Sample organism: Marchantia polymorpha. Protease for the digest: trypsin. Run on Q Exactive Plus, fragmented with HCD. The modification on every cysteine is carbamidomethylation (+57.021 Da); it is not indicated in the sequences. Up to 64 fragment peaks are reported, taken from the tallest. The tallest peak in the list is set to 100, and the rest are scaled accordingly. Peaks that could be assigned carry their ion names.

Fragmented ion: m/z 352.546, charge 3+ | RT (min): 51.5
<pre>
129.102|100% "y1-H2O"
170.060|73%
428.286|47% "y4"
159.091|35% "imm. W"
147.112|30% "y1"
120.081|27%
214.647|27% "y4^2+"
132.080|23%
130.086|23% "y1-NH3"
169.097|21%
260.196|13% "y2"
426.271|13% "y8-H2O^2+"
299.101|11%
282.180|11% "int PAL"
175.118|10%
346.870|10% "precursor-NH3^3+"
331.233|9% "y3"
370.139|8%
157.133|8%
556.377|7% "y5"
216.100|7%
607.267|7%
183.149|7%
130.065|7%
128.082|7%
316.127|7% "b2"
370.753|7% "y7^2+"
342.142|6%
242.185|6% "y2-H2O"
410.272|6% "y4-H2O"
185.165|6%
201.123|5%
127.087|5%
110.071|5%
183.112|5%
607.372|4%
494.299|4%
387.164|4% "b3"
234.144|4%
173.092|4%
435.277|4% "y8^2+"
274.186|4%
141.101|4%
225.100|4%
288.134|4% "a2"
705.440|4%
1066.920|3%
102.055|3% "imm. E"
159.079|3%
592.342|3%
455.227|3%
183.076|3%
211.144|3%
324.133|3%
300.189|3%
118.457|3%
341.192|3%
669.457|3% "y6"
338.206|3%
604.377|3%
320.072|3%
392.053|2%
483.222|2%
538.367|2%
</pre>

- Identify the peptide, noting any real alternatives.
  WEALKPALK (very high)

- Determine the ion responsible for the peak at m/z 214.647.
  m/z 214.647, ion y4^2+, the last 4 residues (PALK), charge 2+.